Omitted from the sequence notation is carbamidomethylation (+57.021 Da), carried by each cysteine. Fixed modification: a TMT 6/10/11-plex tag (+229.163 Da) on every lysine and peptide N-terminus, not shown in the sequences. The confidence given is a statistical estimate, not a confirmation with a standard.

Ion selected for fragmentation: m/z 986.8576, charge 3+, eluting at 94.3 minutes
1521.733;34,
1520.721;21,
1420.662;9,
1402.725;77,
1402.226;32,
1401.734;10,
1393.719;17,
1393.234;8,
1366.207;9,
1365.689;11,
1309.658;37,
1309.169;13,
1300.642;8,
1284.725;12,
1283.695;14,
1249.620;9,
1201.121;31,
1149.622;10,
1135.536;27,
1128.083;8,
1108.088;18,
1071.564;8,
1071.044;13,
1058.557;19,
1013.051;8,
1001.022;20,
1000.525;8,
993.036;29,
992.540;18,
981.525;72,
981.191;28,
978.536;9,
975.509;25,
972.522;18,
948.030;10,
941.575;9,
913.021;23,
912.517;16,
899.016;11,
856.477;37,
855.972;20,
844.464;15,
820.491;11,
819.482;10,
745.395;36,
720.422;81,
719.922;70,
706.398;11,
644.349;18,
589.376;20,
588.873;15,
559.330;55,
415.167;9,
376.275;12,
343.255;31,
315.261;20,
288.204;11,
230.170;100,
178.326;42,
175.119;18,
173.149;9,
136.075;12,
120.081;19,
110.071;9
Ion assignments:
m/z 175.119: y1 +R
m/z 644.349: y7
m/z 745.395: y8 +T
m/z 844.464: y9 +V
m/z 975.509: y10 +M
m/z 1135.536: y11 +C
m/z 1520.721: y15
m/z 343.255: b1 +I
m/z 559.330: b3 +TD
m/z 706.398: b4 +F
m/z 819.482: b5 +I
m/z 588.873: b6++ +K
m/z 719.922: b8++ +FD
m/z 855.972: b11++ +TGN
m/z 912.517: b12++ +L
m/z 992.540: b13++ +C
m/z 1249.620: y21-NH3++
m/z 315.261: a1
m/z 981.191: prec-NH3+++
m/z 120.081: imm. F
m/z 230.170: intact tag
m/z 589.376: b6++ iso1
m/z 720.422: b8++ iso1
m/z 856.477: b11++ iso1
m/z 913.021: b12++ iso1
m/z 981.525: prec-NH3+++ iso1
m/z 993.036: b13++ iso1
m/z 1521.733: y15 iso1
Best candidate: ITDFIKFDTGNLCMVTGGANLGR (99%)
PTMs: only the fixed ones
Theoretical neutral mass: 2957.5509 Da
Mass error: +0.0 ppm
Backbone bonds with an ion: 13 of 22
Neutral mass: 2957.551 Da
Order taken from the database: T2-D3, F7-D8, T9-N11, G17-G22

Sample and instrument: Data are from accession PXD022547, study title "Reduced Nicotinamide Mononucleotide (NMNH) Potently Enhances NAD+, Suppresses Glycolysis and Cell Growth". Material from Homo sapiens was analysed. Sample conditions: material: cultured cells. Proteins were cut into peptides with trypsin. Measured on Orbitrap Fusion Lumos (HCD).